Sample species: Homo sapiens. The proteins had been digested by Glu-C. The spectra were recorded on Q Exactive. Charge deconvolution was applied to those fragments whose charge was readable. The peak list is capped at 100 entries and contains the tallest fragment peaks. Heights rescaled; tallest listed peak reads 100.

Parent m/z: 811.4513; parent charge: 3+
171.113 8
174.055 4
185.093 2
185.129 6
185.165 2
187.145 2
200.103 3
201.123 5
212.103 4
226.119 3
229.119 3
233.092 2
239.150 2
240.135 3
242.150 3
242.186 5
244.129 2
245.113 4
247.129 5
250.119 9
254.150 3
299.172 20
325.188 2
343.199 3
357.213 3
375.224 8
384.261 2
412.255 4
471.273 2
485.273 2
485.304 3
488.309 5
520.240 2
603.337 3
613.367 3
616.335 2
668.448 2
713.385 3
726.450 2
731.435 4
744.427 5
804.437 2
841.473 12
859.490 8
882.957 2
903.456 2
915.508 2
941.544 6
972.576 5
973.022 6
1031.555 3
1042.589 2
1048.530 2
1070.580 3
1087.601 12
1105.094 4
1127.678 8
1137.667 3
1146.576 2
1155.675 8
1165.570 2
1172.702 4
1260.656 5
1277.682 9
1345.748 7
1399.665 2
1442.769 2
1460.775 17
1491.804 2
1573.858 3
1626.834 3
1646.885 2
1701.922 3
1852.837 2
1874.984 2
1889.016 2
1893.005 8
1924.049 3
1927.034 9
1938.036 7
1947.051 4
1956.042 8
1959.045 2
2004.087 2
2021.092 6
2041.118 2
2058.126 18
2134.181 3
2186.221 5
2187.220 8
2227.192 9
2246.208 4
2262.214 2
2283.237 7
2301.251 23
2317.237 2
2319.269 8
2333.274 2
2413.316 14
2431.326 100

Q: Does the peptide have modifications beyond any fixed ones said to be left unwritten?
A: Yes. To be listed: oxidation to kynurenine on W12.

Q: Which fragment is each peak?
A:
247.129 y_2
375.224 y_3
488.309 y_4
603.337 y_5
731.435 y_6
859.490 y_7
972.576 y_8
1087.601 y_9
1277.682 y_10
1491.804 y_12
882.957 y_15^2
1893.005 y_16
2021.092 y_17
2134.181 y_18
2333.274 y_20
171.113 b_2
299.172 b_3
412.255 b_4
668.448 b_6
941.544 b_9
471.273 b_9^2
1042.589 b_10
1155.675 b_11
1345.748 b_12
1460.775 b_13
1573.858 b_14
1701.922 b_15
915.508 b_16^2
973.022 b_17^2
2058.126 b_18
2186.221 b_19
2301.251 b_20
229.119 y_2-18
357.213 y_3-18
841.473 y_7-18
1070.580 y_9-17
1260.656 y_10-17
1874.984 y_16-18
1137.667 b_11-18
1442.769 b_13-18
1927.034 b_17-18
2283.237 b_20-18
384.261 a_4
1127.678 a_11
200.103 internal AQ
242.150 internal QL
242.186 internal LK
244.129 internal KD
485.273 internal DIQK
520.240 internal DTLW(kyn)
2187.220 b_19 13C

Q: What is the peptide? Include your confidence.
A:
1. VAQLKKSADTLW(kyn)DIQKDLKDL (confidence 0.90)

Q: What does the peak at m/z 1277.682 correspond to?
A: The signal at m/z 1277.682 corresponds to y_10, namely the last 10 residues (WDIQKDLKDL), charge 1+.

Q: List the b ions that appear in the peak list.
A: b2, b3, b4, b6, b9, b10, b11, b12, b13, b14, b15, b16, b17, b18, b19 and b20.